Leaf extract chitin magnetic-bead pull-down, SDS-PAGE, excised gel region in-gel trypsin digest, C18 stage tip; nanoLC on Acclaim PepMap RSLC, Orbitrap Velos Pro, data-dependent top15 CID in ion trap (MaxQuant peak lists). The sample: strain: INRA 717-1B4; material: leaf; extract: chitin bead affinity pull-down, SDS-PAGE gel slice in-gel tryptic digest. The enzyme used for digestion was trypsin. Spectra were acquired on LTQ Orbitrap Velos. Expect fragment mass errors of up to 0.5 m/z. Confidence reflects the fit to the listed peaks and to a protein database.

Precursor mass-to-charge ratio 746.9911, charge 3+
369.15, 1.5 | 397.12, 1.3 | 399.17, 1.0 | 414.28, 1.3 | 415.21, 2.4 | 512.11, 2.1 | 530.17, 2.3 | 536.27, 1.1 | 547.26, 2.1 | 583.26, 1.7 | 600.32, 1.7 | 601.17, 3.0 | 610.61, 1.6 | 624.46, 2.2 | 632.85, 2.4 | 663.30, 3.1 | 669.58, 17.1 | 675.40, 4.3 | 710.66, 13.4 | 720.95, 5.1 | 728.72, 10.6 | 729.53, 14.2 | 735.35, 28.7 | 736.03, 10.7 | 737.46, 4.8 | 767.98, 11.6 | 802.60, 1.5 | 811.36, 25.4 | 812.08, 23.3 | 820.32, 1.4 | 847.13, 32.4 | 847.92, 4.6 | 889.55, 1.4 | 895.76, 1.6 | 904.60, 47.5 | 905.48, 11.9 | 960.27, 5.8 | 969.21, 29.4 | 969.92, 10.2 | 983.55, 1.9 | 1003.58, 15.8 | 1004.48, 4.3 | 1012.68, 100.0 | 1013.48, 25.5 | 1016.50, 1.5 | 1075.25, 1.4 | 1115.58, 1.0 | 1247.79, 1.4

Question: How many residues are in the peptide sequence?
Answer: A total of 21 residues.

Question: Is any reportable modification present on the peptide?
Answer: No.

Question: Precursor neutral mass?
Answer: That works out to 2237.951 Da: (m/z − 1.00728) × 3.

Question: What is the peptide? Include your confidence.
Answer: {"TNSEDASDGDASEASQLREEK": "99%"}

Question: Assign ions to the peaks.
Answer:
1012.68	y19^2+
904.60	y17^2+
847.13	y16^2+
969.21	y18^2+
811.36	y15^2+
1003.58	y19-18^2+
710.66	y13^2+ or b15-18^2+
767.98	y14^2+
675.40	y19^3+
601.17	b6-17
415.21	b4-17
530.17	b5-17
624.46	y11^2+
547.26	b5